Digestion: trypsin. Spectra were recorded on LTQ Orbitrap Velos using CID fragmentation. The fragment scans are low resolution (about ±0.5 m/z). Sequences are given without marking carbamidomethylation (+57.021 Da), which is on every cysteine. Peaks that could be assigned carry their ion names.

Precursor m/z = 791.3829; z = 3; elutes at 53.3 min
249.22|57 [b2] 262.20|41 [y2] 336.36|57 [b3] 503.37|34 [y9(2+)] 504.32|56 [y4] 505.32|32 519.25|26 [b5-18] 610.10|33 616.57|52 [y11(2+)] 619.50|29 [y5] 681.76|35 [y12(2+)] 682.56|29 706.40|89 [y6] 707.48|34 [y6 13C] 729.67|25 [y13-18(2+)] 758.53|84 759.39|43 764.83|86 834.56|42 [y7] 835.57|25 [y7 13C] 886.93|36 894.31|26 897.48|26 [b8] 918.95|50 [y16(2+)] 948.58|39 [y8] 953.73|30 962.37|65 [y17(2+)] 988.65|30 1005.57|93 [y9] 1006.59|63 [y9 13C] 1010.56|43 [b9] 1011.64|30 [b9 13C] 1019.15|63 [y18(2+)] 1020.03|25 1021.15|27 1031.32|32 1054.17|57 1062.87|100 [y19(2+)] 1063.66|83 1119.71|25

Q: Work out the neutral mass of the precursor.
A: 2371.127 Da, found by subtracting 1.00728 from the m/z and multiplying the difference by 3.

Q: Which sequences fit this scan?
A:
1) (-17.03)-QHSNSNM(+15.99)VIMLIGNKSDLESR (98%)

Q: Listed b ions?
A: b2, b3, b8 and b9.

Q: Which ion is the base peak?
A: Assignment for m/z 1062.87: y19(2+), i.e. the last 19 residues (SNSNMVIMLIGNKSDLESR), charge 2+.